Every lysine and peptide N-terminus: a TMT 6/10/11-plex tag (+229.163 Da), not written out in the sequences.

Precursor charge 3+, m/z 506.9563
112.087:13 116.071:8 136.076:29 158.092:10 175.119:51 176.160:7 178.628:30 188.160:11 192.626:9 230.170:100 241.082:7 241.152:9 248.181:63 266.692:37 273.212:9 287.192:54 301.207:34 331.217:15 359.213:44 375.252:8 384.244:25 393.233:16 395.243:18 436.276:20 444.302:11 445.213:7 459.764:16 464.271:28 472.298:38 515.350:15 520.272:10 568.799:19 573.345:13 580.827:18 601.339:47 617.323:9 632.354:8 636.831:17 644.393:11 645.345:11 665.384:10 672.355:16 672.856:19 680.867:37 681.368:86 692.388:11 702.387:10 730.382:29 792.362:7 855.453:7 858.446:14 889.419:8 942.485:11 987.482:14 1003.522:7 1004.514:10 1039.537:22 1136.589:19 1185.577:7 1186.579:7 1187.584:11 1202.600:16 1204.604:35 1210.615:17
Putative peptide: ELEEQEKR
How sure: 0.99
Share of listed intensity explained: 39%; Bond coverage: 7 of 7; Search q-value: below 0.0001; From protein: Ubiquitin carboxyl-terminal hydrolase 47 (USP47, Q96K76); Position in protein: 591-598; Organism: Homo sapiens; Neutral mass: 1517.847 Da
Peak identities: imm. R-NH3 112.087 | y1-NH3 158.092 | y1 175.119 | intact tag 230.170 | y2++ 266.692 | y3++ 331.217 | b1 359.213 | y4++ 395.243 | a2 444.302 | y5++ 459.764 | b2 472.298 | y2-NH3 515.350 | a3 573.345 | y7++ 580.827 | b3 601.339 | y3-NH3 644.393 | a4 702.387 | b4 730.382 | b5 858.446 | b6 987.482

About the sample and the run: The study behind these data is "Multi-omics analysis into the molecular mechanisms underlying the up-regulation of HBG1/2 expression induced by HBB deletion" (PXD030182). The material is from Homo sapiens. Conditions of this sample: strain: HUDEP2; material: cells; mixed conditions: wild type and HBB knockout. The protease used was trypsin. Mass spectrometer: LTQ Orbitrap. Fragmentation method: HCD.